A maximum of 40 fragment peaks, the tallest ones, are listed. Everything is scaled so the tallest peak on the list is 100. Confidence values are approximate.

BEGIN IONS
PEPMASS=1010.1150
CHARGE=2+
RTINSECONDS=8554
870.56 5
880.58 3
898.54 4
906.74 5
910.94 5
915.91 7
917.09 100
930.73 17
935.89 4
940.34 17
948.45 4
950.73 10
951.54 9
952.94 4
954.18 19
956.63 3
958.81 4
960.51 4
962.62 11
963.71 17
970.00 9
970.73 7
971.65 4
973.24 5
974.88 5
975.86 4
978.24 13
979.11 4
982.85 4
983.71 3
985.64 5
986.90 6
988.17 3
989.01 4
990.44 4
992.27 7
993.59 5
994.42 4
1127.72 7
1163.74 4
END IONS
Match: (+229.16)-DIVISVGIYNLVQK(+229.16)
Estimated probability: 0.60
Fragment matches: 993.59 y6; 1163.74 y8; 994.42 y6 isotope

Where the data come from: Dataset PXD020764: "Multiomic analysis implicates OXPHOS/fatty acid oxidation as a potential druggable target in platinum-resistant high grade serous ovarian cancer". Sample: Homo sapiens. Experimental condition: material: cells; health: high grade serous ovarian cancer; extract: acetyl-lysine peptide enrichment (acetylome); multiplexed conditions: cell line pairs (platinum-sensitive and resistant), carboplatin 8 h, 24 h or vehicle, plus bridge channel. Proteolysis: trypsin. The fragmentation method was CID, and the measurements were made on Orbitrap Fusion. Fragment tolerance: 0.5 m/z.